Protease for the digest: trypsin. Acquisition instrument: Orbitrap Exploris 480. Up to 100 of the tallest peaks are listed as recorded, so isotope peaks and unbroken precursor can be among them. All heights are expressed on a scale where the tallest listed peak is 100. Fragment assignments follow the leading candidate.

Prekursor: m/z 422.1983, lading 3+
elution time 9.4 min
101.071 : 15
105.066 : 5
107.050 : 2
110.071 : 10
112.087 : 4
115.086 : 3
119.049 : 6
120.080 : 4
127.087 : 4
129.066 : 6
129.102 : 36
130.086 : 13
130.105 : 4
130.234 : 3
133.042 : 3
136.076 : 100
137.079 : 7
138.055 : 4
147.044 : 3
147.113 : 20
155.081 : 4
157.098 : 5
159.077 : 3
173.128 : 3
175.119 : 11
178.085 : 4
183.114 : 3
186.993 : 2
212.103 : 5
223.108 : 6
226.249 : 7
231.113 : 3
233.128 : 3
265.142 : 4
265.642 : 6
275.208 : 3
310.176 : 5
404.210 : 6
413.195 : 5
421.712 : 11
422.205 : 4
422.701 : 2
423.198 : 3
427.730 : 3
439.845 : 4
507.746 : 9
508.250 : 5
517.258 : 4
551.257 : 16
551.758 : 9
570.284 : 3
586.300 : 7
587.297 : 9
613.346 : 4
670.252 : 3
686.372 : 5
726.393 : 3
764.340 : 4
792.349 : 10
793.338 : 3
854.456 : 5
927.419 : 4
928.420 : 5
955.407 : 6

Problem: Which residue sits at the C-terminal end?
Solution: Lysine, i.e. K.

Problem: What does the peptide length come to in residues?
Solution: Number of residues: 9.

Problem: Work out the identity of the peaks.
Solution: 136.076 -> imm(Y); 129.102 -> y1-H2O; 147.113 -> y1; 551.257 -> y8++; 101.071 -> imm(Q); 130.086 -> y1-NH3; 792.349 -> b6; 507.746 -> y7++; 551.758 -> y8++ iso1; 137.079 -> imm(Y) iso1; 223.108 -> a2; 955.407 -> b7; 854.456 -> y6; 310.176 -> y2; 928.420 -> a7 iso1; 508.250 -> y7++ iso1; 927.419 -> a7; 112.087 -> imm(R-NH3); 130.105 -> y1-H2O iso1; 726.393 -> y5; 133.042 -> imm(C(cam)); 570.284 -> y4; 427.730 -> y6++

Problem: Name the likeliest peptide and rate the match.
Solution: YSC[Carbamidomethyl]QRPYYK
Chance of being right: 99%